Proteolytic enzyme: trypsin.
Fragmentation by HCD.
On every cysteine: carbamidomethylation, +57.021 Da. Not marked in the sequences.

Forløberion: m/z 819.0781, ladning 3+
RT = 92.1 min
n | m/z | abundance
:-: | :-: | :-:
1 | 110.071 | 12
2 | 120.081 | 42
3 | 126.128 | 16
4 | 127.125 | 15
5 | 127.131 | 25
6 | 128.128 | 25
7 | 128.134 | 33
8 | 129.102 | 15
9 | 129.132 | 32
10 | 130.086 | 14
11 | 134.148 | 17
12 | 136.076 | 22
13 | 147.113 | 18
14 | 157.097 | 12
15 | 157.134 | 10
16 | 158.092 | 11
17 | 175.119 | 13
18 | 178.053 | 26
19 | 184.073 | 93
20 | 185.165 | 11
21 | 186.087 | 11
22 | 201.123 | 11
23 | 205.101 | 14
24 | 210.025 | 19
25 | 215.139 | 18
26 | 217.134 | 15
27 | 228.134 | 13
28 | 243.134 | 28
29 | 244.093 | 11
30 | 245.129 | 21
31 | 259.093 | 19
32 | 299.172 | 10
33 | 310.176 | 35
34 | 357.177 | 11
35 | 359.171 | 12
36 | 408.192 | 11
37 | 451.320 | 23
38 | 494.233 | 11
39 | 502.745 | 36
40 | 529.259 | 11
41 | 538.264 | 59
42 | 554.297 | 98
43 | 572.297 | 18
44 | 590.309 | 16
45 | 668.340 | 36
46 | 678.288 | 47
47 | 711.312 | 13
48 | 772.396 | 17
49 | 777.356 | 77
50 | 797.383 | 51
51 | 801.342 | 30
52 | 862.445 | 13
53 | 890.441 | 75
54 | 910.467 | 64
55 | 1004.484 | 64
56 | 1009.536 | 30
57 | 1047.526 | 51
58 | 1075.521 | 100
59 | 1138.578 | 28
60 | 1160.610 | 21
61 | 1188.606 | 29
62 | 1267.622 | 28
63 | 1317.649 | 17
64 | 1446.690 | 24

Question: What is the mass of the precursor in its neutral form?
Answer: (m/z − 1.00728) × 3 = 2454.212 Da.

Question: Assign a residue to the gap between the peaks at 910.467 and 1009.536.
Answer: Spacing 99.069 -> valine (V), residue mass 99.068.

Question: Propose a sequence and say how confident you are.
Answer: TMSRSDVLNALEEVIENPFYK, 99%

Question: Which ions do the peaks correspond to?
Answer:
Imm-F: 120.081
y1-18: 129.102
y1-17: 130.086
Imm-Y: 136.076
y1: 147.113
internal NA-28: 158.092
internal NA: 186.087
a2: 205.101
internal LE-28: 215.139
internal PF-28: 217.134
internal LN: 228.134
internal LE: 243.134
internal EN: 244.093
internal PF: 245.129
internal EE: 259.093
internal LNA: 299.172
y2: 310.176
internal IEN: 357.177
internal NPF: 359.171
internal PFY: 408.192
b9-17^2: 494.233
b9^2: 502.745
b10-18^2: 529.259
b10^2: 538.264
y4: 554.297
y5: 668.340
b6: 678.288
b7: 777.356
y6: 797.383
a8: 862.445
b8: 890.441
y7: 910.467
b9: 1004.484
y8: 1009.536
a10: 1047.526
b10: 1075.521
y9: 1138.578
a11: 1160.610
b11: 1188.606
y10: 1267.622
b12: 1317.649
b13: 1446.690

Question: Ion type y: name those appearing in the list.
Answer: y1, y2, y4, y5, y6, y7, y8, y9 and y10.